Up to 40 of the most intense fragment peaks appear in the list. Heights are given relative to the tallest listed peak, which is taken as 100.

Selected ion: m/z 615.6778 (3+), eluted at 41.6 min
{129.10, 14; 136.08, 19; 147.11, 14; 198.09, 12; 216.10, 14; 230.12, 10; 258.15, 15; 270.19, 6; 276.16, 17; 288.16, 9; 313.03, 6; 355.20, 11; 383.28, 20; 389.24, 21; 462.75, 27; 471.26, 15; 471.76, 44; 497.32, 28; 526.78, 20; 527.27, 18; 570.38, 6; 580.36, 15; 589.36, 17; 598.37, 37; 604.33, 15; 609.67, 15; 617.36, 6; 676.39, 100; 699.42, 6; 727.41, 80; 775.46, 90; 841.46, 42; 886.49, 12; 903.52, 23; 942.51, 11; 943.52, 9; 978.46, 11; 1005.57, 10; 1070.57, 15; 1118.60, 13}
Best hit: RILNTENTQVSSIIEK (secure)
Mods: none
Theoretical neutral mass: 1844.0003 Da
Mass error: +6.1 ppm
Organism: Homo sapiens
Measured neutral mass: 1844.012 Da
Residues the ladder does not order: R1-I2, S12-I13
Ion assignments:
m/z 129.10: y1-H2O
m/z 147.11: y1
m/z 198.09: int(NT-H2O)
m/z 216.10: int(NT)
m/z 230.12: int(TQ)
m/z 258.15: y2-H2O
m/z 270.19: b2
m/z 276.16: y2
m/z 288.16: int(SSI)
m/z 355.20: b6-H2O^2
m/z 383.28: b3
m/z 389.24: y3
m/z 462.75: b8-H2O^2
m/z 471.76: b8^2
m/z 497.32: b4
m/z 526.78: b9-H2O^2
m/z 527.27: b9-NH3^2
m/z 570.38: a5
m/z 580.36: b5-H2O
m/z 589.36: y5
m/z 598.37: b5
m/z 609.67: precursor-H2O^3
m/z 676.39: y6
m/z 699.42: a6
m/z 727.41: b6
m/z 775.46: y7
m/z 841.46: b7
m/z 886.49: y8-NH3
m/z 903.52: y8
m/z 942.51: b8
m/z 1070.57: b9
m/z 1118.60: y10

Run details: This sample is of Homo sapiens origin. Fragmentation was done with HCD.